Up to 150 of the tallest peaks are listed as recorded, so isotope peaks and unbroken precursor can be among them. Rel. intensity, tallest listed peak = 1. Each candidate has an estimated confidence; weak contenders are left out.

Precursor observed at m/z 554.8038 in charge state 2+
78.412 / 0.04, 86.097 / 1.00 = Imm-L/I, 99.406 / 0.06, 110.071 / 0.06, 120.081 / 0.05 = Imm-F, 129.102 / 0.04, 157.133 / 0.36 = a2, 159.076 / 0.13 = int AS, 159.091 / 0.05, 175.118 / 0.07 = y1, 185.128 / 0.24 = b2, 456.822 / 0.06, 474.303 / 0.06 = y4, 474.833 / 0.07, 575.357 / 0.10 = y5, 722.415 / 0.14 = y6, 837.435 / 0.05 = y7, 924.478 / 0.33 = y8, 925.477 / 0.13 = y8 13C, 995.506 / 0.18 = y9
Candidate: IASDFTVSLR - 0.99
PTMs: none; Molecular formula: C49H81N13O16; Error: +0.6 ppm; Bonds covered: 7 of 9; Measured neutral mass: 1107.593 Da

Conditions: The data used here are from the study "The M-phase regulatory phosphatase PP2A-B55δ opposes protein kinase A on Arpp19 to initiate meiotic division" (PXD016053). Sampled organism(s): Xenopus laevis. The digesting enzyme was trypsin. Run on Q Exactive Plus.